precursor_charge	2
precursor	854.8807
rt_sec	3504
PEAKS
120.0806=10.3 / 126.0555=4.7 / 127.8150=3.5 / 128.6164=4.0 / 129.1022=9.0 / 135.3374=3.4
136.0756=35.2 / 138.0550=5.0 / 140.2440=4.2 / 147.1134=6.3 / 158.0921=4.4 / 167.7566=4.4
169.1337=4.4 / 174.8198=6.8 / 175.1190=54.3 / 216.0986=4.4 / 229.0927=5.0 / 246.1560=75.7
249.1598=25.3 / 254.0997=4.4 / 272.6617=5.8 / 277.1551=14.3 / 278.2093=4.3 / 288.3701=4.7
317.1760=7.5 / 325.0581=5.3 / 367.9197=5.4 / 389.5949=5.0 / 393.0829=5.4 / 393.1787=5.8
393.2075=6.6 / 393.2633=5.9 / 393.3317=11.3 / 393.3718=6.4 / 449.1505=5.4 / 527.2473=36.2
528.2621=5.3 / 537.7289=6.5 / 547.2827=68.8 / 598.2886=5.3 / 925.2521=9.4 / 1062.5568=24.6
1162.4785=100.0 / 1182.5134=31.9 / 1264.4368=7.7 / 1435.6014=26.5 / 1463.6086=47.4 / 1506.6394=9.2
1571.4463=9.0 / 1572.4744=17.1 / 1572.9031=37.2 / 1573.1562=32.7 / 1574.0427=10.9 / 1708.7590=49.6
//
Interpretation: YLIDNYGWDATEAR, carrying a sodium ion in place of a proton (+21.982 Da) at an undetermined site (very low, 30%)
Labelled peaks: 136.0756 Imm-Y; 158.0921 y1-NH3; 175.1190 y1; 246.1560 y2; 249.1598 a2; 277.1551 b2; 527.2473 b4; 547.2827 y5; 1162.4785 b9; 1182.5134 y10; 1463.6086 b12; 1708.7590 parent

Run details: The analysed material came from Schistosoma mansoni. Conditions of this sample: material: esophageal fragment; time: adult, 45 days after mouse infection. Protein cleavage by trypsin.